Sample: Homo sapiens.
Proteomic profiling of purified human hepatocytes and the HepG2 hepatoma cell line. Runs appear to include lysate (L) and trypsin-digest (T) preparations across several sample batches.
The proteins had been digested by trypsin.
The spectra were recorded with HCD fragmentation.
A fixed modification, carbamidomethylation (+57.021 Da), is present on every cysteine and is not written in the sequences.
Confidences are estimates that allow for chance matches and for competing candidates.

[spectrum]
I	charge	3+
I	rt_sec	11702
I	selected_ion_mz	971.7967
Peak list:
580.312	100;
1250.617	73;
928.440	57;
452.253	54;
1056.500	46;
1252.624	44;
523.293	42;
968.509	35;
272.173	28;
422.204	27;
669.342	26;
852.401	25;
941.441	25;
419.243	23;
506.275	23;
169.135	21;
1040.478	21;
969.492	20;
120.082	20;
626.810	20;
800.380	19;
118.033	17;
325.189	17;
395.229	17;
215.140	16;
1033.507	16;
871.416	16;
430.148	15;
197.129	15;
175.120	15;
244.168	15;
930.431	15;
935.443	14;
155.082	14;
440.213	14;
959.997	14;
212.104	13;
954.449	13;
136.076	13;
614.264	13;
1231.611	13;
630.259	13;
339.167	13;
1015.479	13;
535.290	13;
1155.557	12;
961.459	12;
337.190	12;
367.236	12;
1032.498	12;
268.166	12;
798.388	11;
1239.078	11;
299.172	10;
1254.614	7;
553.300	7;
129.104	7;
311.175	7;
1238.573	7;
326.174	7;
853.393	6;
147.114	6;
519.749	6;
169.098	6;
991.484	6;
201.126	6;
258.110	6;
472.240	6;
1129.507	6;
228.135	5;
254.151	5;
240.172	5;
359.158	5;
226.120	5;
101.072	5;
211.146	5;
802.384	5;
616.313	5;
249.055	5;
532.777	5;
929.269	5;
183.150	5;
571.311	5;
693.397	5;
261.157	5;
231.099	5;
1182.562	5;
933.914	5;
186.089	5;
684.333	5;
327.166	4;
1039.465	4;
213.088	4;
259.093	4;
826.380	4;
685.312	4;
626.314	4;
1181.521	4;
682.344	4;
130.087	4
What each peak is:
  101.072 immonium Q
  120.082 immonium F
  136.076 immonium Y
  175.120 y1
  197.129 b2-H2O
  215.140 b2
  226.120 internal APG
  268.166 internal PGI
  272.173 y2
  325.189 internal PVQ
  326.174 b3-H2O
  359.158 internal TEQ
  419.243 y3
  440.213 internal N[Deamidated]PVQ
  472.240 b4
  506.275 y4
  519.749 y9-H2O(2+)
  553.300 b5-H2O
  571.311 b5
  626.810 y11(2+)
  630.259 internal PGISCN[Deamidated]
  669.342 y5
  684.333 y12(2+)
  800.380 y6
  871.416 y7
  928.440 y8
  941.441 y17(2+)
  961.459 b8
  1015.479 b9-NH3
  1032.498 b9
  1039.465 y9-NH3
  1056.500 y9
  1155.557 y10
  1252.624 y11
Suggested sequence: LTEQVFNEAPGISCN[Deamidated]PVQGAMYSFPR
How sure: 98%
PTMs: deamidation on N15 | Molecular formula: C128H193N33O41S2 | Precursor mass error: +7.2 ppm | Share of listed intensity explained: 39% | Cleavages seen: 17 of 25 | Protein match: Alanine aminotransferase 1 (GPT, P24298) | Location: 392-417 | Species: Homo sapiens | Measured neutral mass: 2912.368 Da | Residues the ladder does not order: L1-T2, E3-Q4, F6-E8, P10-C14